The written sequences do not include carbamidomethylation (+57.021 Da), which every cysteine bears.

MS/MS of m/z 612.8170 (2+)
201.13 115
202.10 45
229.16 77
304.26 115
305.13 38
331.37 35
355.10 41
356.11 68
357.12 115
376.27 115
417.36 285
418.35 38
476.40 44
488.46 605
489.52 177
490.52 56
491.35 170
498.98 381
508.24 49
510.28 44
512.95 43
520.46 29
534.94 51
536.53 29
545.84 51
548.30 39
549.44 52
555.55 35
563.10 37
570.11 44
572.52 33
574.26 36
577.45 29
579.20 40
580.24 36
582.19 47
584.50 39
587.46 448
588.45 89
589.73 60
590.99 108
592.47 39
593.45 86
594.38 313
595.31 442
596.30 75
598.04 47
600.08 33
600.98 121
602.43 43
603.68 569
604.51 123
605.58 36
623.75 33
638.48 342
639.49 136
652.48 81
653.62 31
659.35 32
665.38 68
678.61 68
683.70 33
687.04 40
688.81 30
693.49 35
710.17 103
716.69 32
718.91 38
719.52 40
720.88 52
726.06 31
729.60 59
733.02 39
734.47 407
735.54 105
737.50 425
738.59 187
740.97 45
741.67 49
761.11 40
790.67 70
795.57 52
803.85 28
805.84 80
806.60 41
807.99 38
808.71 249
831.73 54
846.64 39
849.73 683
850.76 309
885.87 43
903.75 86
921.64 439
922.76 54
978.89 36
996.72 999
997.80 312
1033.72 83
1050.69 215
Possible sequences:
1) DLFDFVALER	99%
Matched intensity: 63%; Bond coverage: 8 of 9; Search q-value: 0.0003; Neutral mass: 1223.619 Da; Order taken from the database: D1-L2
Fragment annotation: 996.72 y(8); 849.73 y(7); 488.46 y(4); 603.68 prec-H2O(2+); 587.46 y(5); 921.64 b(8); 737.50 b(6); 734.47 y(6); 498.98 y(8)(2+); 638.48 b(5); 997.80 y(8) isotope; 850.76 y(7) isotope; 417.36 y(3); 1050.69 b(9); 738.59 b(6) isotope; 489.52 y(4) isotope; 491.35 b(4); 639.49 b(5) isotope; 376.27 b(3); 201.13 a(2); 304.26 y(2); 735.54 y(6) isotope; 588.45 y(5) isotope; 922.76 b(8) isotope; 719.52 b(6)-H2O; 418.35 y(3) isotope

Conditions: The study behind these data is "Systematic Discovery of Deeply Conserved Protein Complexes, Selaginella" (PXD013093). The origin of the sample is Selaginella moellendorffii. Recorded for this sample: run type: fraction series; material: green tissue; extract: native protein extract, size exclusion chromatography; fraction: SEC fraction 30. Digestion: trypsin. The experiment used Orbitrap Fusion Lumos as its mass spectrometer. MS2 resolution: low (0.5 m/z tolerance).